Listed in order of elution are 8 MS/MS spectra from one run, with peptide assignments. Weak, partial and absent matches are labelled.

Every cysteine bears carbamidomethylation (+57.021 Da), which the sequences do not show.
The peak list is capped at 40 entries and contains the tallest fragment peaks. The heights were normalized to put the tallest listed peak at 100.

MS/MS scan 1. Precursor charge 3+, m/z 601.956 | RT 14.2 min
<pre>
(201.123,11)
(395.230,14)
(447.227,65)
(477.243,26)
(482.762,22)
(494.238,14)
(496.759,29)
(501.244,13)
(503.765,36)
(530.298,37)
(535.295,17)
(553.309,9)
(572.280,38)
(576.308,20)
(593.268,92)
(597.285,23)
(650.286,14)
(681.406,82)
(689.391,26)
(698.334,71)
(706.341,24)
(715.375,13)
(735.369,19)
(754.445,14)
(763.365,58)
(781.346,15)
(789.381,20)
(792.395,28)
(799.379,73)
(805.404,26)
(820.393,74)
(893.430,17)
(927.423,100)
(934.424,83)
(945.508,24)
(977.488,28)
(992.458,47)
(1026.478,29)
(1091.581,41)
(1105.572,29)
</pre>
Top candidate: YRTGDLGGNATTSDFTK
Chance of being right: 0.99
Modified residues: none | Intensity explained: 39% | Residues whose order the peaks leave open: Y1-D5, S13-D14, F15-K17
Peak annotations: 395.230 [y_3]; 494.238 [b_10-H2O++]; 593.268 [b_5]; 597.285 [y_5]; 698.334 [y_6]; 706.341 [b_6]; 763.365 [b_7]; 792.395 [a_8]; 799.379 [y_7]; 820.393 [b_8]; 934.424 [b_9]

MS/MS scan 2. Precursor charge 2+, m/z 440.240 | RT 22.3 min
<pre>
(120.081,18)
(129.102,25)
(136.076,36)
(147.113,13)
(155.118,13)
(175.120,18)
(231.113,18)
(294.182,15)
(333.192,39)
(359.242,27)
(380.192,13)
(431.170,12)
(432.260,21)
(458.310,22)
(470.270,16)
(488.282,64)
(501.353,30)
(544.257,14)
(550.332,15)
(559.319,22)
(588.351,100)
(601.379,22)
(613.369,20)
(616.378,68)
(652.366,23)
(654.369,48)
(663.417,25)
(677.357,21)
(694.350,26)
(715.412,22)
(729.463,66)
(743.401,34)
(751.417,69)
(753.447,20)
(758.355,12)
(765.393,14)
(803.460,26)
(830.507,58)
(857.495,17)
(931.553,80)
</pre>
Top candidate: GAYGVVWK
Chance of being right: 0.99
Modified residues: none | Intensity explained: 25% | Residues whose order the peaks leave open: G1-A2, G4-V5
Peak annotations: 129.102 [y_1-H2O]; 136.076 [Y immonium]; 147.113 [y_1]; 333.192 [y_2]; 432.260 [y_3]; 588.351 [y_5]; 751.417 [y_6]

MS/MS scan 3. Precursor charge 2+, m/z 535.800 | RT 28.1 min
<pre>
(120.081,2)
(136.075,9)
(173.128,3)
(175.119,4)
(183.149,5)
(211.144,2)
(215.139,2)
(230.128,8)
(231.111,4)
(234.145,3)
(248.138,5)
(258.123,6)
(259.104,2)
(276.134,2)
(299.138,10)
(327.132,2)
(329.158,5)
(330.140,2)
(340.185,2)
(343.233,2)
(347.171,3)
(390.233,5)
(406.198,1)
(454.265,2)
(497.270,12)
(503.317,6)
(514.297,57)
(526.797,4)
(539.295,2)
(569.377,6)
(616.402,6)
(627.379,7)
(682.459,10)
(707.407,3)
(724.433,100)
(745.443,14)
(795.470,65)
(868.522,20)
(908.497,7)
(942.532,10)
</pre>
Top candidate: QFAPIPIER
Chance of being right: 0.90
Modified residues: none | Intensity explained: 71% | Residues whose order the peaks leave open: P6-E8
Peak annotations: 120.081 [F immonium]; 175.119 [y_1]; 183.149 [internal PI-CO]; 211.144 [internal PI]; 248.138 [a_2]; 258.123 [b_2-H2O]; 259.104 [b_2-NH3]; 276.134 [b_2]; 329.158 [b_3-H2O]; 330.140 [b_3-NH3]; 340.185 [internal PIE]; 347.171 [b_3]; 497.270 [y_4-NH3]; 514.297 [y_4]; 526.797 [parent-H2O++]; 539.295 [b_5-H2O]; 627.379 [y_5]; 707.407 [y_6-NH3]; 724.433 [y_6]; 795.470 [y_7]; 942.532 [y_8]
Probably mixed in: YYELLGVSK [z=2] - 234.145 [y_2]; 327.132 [b_2]; 390.233 [y_4]; 503.317 [y_5]; 616.402 [y_6]; 745.443 [y_7]

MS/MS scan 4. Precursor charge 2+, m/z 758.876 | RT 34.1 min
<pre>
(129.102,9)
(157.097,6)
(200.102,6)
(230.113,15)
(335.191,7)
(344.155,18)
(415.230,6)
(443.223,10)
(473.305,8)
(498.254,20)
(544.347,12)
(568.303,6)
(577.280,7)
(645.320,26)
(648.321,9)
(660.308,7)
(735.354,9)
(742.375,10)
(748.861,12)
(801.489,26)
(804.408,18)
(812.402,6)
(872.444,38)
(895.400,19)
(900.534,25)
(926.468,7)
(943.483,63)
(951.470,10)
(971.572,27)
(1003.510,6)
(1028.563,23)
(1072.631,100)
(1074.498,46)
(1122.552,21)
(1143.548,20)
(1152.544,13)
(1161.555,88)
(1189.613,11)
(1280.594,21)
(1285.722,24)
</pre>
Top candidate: GVAQSMALNFYTSK
Chance of being right: 0.99
Modified residues: none | Intensity explained: 31% | Residues whose order the peaks leave open: G1-V2, A3-Q4, A7-N9, T12-K14
Peak annotations: 129.102 [a_2]; 157.097 [b_2]; 335.191 [y_3]; 415.230 [a_5]; 443.223 [b_5]; 498.254 [y_4]; 645.320 [y_5]; 943.483 [y_8]; 1143.548 [y_10-H2O]; 1161.555 [y_10]
Probably mixed in: TQNVTAVSAVANIVK [z=2] - 230.113 [b_2]; 344.155 [b_3]; 473.305 [y_4]; 544.347 [y_5]; 872.444 [b_9]; 1072.631 [y_11]

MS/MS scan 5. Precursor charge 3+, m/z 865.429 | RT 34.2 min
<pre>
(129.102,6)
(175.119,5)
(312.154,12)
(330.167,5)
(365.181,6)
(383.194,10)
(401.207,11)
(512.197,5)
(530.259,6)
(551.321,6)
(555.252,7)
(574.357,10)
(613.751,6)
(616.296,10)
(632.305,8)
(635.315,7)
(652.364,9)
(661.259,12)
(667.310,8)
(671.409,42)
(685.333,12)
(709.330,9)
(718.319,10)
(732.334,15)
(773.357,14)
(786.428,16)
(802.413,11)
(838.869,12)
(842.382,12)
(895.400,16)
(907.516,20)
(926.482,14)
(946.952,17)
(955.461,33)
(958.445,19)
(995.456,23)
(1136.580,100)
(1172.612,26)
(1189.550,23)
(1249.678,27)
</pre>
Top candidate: ESLLQNPNYNGDIGGDSFVEVAKK
Chance of being right: 0.90
Modified residues: none | Intensity explained: 39% | Residues whose order the peaks leave open: E1-L3, L4-N6, P7-D12, G14-D16, S17-V19, E20-K24
Peak annotations: 129.102 [y_1-H2O]; 312.154 [b_3-H2O]; 330.167 [b_3]; 574.357 [y_5]; 661.259 [internal PNYNGD]; 907.516 [y_8]; 946.952 [y_18-NH3++]; 955.461 [y_18++]; 1136.580 [y_11]; 1249.678 [y_12]

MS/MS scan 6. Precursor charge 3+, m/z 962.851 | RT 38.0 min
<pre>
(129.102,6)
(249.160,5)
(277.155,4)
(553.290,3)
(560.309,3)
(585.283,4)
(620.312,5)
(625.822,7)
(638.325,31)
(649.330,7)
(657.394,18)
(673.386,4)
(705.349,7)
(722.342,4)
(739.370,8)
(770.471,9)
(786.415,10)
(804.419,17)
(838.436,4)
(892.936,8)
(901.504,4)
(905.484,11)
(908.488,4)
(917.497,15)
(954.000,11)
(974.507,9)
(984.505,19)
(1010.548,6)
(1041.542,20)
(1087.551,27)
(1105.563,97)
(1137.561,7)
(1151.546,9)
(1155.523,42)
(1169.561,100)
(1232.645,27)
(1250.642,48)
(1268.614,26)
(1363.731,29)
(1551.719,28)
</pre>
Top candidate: YLADNKVIFEGILLKPSM[+15.9949]VTPGAEHK
Chance of being right: 0.90
Modified residues: oxidation on M18 | Intensity explained: 63% | Residues whose order the peaks leave open: Y1-L2, A3-K6, F9-G11, P16-M18, P21-K26
Peak annotations: 129.102 [y_1-H2O]; 249.160 [a_2]; 277.155 [b_2]; 585.283 [y_11++]; 620.312 [y_6-H2O]; 625.822 [b_11++]; 638.325 [y_6]; 649.330 [y_12++]; 705.349 [b_6]; 722.342 [y_7-NH3]; 739.370 [y_7]; 786.415 [b_7-H2O]; 804.419 [b_7]; 838.436 [y_8]; 917.497 [b_8]; 1105.563 [y_11-CH4SO]; 1151.546 [y_11-H2O]; 1169.561 [y_11]; 1232.645 [b_11-H2O]; 1250.642 [b_11]; 1363.731 [b_12]

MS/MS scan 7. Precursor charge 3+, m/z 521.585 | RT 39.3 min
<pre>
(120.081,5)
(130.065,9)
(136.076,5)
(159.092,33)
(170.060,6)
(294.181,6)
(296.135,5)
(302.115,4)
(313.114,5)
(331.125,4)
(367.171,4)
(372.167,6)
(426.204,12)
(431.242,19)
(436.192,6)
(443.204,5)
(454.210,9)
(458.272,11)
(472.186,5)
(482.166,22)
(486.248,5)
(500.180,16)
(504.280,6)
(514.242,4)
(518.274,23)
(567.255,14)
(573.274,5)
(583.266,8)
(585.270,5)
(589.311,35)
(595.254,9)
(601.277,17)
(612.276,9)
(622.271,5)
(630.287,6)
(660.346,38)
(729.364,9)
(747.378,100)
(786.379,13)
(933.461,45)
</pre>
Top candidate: WDNTLWSAASHFK
Chance of being right: 0.99
Modified residues: none | Intensity explained: 68% | Residues whose order the peaks leave open: W1-D2, N3-L5, F12-K13
Peak annotations: 120.081 [F immonium]; 159.092 [W immonium]; 294.181 [y_2]; 296.135 [internal ASH]; 302.115 [b_2]; 313.114 [internal DNT-H2O]; 331.125 [internal DNT]; 367.171 [internal AASH]; 372.167 [internal SHF]; 431.242 [y_3]; 443.204 [internal ASHF]; 500.180 [b_4-NH3]; 518.274 [y_4]; 589.311 [y_5]; 612.276 [b_5-H2O]; 630.287 [b_5]; 660.346 [y_6]; 729.364 [y_7-H2O]; 747.378 [y_7]; 933.461 [y_8]

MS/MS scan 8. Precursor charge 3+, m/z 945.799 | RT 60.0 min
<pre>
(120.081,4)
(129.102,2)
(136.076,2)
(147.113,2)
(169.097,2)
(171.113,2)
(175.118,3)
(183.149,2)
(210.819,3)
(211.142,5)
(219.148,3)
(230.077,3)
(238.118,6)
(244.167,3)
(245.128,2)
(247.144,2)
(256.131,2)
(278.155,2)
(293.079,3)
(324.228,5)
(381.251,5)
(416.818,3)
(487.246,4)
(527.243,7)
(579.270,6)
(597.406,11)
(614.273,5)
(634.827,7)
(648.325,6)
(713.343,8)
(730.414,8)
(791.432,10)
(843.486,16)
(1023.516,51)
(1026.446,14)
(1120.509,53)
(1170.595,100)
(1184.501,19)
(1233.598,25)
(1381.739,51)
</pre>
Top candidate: DNVPFHTVIFPASLIGTGEQWTM[+15.9949]MK
Chance of being right: 0.75
Next best: DNVPFHTVIFPASLIGTGEQWTMM[+15.9949]K (0.10)
The fragments leave the site open.
Peak annotations (best match): 120.081 [F immonium]; 129.102 [y_1-H2O]; 147.113 [y_1]; 169.097 [internal PA]; 171.113 [internal IG]; 230.077 [b_2]; 238.118 [internal PAS-H2O]; 245.128 [internal PF]; 256.131 [internal PAS]; 278.155 [y_2]; 1023.516 [b_9]; 1026.446 [y_8]; 1120.509 [y_10-CH4SO]; 1170.595 [b_10]; 1184.501 [y_10]; 1233.598 [y_11-CH4SO]

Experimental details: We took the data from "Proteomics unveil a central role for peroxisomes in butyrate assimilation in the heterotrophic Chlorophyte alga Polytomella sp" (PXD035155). The sample was prepared from Polytomella sp. SAG 198.80. Recorded for this sample: strain: SAG 198.80; material: cells; medium: HBP medium with butyrate (1 gC/L); time: exponential growth phase. Cleavage enzyme: trypsin. Instrument used: Q Exactive HF.